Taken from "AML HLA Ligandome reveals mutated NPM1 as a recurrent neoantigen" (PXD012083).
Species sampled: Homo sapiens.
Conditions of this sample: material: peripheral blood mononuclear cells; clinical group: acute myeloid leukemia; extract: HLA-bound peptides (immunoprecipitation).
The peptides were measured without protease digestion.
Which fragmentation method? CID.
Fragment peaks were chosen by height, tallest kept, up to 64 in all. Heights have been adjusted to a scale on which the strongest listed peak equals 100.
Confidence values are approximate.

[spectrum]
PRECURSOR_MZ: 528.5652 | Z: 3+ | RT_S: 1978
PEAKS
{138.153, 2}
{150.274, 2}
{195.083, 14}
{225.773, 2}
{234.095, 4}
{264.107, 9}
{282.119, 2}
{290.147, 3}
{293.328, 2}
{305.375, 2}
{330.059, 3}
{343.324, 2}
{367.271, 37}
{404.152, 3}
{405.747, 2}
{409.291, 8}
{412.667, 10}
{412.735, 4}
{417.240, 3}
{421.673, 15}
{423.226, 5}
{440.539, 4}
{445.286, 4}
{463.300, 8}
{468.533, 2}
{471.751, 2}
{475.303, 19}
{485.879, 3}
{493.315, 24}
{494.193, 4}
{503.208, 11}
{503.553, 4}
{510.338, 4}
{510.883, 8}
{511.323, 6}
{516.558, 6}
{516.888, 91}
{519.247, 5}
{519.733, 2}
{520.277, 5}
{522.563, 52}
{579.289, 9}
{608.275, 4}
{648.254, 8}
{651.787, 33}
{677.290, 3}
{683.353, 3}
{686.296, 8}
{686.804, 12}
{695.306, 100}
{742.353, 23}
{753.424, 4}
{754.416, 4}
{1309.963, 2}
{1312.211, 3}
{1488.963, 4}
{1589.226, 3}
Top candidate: GHSSSRDDYPSRGY
Match confidence: high, 90%
Modifications: none | Elemental formula: C65H94N22O25 | Theoretical neutral mass: 1582.6760 Da | Cleavages seen: 5 of 13 | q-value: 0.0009 | Order taken from the database: G1-H2, S5-D8, P10-Y14
Peak labels:
m/z 264.107: b3-H2O
m/z 282.119: b3
m/z 290.147: y5 2+
m/z 412.667: b8-H2O 2+
m/z 421.673: b8 2+
m/z 494.193: b9-H2O 2+
m/z 503.208: b9 2+
m/z 522.563: precursor-H2O 3+
m/z 579.289: y5
m/z 608.275: y10 2+
m/z 651.787: y11 2+
m/z 686.296: y12-H2O 2+
m/z 686.804: y12-H2O 2+ M+1
m/z 695.306: y12 2+
m/z 742.353: y6